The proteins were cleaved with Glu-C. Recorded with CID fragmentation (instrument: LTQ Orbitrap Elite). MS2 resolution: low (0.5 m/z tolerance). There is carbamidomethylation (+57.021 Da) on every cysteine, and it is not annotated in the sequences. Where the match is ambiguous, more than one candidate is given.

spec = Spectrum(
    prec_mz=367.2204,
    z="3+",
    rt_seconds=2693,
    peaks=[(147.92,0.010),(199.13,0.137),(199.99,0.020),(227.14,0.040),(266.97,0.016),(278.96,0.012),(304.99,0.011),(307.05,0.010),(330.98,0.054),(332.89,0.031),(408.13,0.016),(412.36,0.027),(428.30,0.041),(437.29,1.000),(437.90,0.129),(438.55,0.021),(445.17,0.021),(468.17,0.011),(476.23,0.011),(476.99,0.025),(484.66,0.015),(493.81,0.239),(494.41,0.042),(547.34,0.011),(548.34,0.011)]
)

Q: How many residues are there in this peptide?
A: The peptide is 10 residues long.

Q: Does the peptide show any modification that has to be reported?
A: No.

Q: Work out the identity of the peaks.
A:
* 437.29 = y8++
* 493.81 = y9++
* 199.13 = a2+
* 428.30 = y8-H2O++
* 227.14 = b2+
* 412.36 = b8++
* 476.99 = b9++
* 445.17 = y4-NH3+

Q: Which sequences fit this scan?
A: LILRAAKGEE (0.99)

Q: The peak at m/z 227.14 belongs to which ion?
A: What appears at m/z 227.14 is b2+, namely the first 2 residues (LI), charge 1+.

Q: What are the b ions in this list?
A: b2, b8 and b9.